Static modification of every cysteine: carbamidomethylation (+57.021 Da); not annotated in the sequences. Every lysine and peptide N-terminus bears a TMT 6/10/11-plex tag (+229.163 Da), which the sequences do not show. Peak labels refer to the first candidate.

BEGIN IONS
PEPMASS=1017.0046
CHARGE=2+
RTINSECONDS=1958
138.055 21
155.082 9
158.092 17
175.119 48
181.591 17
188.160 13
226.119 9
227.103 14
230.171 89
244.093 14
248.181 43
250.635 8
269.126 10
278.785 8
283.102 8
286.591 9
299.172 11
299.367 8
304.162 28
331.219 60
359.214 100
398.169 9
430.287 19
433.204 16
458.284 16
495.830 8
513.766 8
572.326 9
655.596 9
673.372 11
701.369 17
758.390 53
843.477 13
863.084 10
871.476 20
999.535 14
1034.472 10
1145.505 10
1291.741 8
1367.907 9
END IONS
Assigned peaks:
m/z 175.12: y1 +R
m/z 304.16: y2 +E
m/z 433.20: y3 +E
m/z 1034.47: y9
m/z 359.21: b1 +E
m/z 458.28: b2 +V
m/z 572.33: b3 +N
m/z 701.37: b4 +E
m/z 758.39: b5 +G
m/z 871.48: b6 +I
m/z 999.54: b7 +Q
m/z 158.09: y1-NH3
m/z 1145.51: y10-NH3
m/z 331.22: a1
m/z 430.29: a2
m/z 673.37: a4
m/z 843.48: a6
m/z 244.09: int(NE)
m/z 299.17: int(GIQ)
m/z 230.17: cleaved tag
Interpretation: EVNEGIQALSNSEEER, confident
Chemical formula: C80[13C]4H138N23[15N]O34
Theoretical neutral mass: 2031.9912 Da
Intensity explained: 71%
Bond coverage: 10 of 15
From protein: Formin-binding protein 4 (Fnbp4, A6HN70)
Stretches of unproven order: A8-E13

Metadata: In terms of species, the sample is from Rattus norvegicus. Digestion protease: trypsin. For these measurements the instrument was Orbitrap Fusion and fragmentation was done by HCD.